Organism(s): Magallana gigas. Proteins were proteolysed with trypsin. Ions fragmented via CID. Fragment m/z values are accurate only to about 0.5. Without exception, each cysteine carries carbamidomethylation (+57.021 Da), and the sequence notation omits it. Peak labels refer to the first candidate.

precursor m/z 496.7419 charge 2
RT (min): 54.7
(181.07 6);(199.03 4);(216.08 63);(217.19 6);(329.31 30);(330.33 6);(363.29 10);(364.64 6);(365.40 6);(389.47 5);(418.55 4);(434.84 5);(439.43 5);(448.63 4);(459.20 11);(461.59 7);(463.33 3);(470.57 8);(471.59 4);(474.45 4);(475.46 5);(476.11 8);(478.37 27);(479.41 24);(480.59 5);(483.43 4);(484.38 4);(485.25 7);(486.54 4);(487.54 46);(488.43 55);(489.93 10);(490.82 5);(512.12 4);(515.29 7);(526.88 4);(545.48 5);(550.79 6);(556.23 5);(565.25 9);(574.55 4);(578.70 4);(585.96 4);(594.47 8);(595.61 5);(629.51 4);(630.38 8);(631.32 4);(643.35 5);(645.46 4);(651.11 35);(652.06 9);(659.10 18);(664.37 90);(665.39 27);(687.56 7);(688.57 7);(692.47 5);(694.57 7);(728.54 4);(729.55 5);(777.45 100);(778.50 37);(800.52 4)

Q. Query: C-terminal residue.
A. That is arginine (R).

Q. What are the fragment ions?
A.
216.08 → b2
329.31 → b3
363.29 → y3
478.37 → y4
487.54 → p-H2O++
515.29 → b4
630.38 → b5
631.32 → b5 isotope
664.37 → y5
665.39 → y5 isotope
777.45 → y6
778.50 → y6 isotope
800.52 → b7-H2O

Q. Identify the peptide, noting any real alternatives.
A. SQIWDSTR - 98%

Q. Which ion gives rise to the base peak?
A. m/z 777.45: y6, the last 6 residues (IWDSTR), charge 1+.

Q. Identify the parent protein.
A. ATP-dependent DNA helicase Q5 (CGI_10009874, K1PJD2), residues 846 to 853; the same sequence is also encoded elsewhere (other genes: 4).

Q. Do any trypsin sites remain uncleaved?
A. No site was missed.

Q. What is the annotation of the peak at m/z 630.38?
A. That peak, m/z 630.38, is b5: the first 5 residues (SQIWD), charge 1+.